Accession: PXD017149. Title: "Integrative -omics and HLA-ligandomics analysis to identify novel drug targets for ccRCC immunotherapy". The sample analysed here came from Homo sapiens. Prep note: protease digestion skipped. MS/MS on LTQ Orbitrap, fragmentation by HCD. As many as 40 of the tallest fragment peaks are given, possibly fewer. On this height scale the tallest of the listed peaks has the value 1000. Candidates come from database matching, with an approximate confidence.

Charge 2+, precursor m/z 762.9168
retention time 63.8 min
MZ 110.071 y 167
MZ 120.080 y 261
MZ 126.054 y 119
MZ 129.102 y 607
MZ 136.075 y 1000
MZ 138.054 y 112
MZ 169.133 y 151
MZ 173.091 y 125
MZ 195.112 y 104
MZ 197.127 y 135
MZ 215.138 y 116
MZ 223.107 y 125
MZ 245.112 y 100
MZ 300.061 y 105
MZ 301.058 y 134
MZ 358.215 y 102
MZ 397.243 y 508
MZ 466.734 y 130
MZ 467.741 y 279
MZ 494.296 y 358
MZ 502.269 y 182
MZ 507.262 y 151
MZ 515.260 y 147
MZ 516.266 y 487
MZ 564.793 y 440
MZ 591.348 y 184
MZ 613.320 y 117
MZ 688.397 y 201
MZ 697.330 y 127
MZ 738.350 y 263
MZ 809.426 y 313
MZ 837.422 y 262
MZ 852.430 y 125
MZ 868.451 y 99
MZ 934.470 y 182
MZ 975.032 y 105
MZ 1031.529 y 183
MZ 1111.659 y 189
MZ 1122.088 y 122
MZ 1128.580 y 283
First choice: YSYPARVPPPPPIA [0.99]
Mass error: +3.5 ppm
Explained intensity: 66%
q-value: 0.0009
From protein: Heterogeneous nuclear ribonucleoproteins C1/C2 (HNRNPC, P07910)
Residues: 137-150
Order taken from the database: Y1-Y3, P4-R6, P12-A14
Peak labels:
  397.243 y4
  494.296 y5
  591.348 y6
  688.397 y7
  1111.659 y11
  738.350 b6
  837.422 b7
  934.470 b8
  467.741 b8++
  1031.529 b9
  516.266 b9++
  1128.580 b10
  564.793 b10++
  613.320 b11++
  507.262 b9-H2O++
  223.107 a2
  809.426 a7
  169.133 int(VP-CO)
  195.112 int(PP)
  197.127 int(VP)
  136.075 imm. Y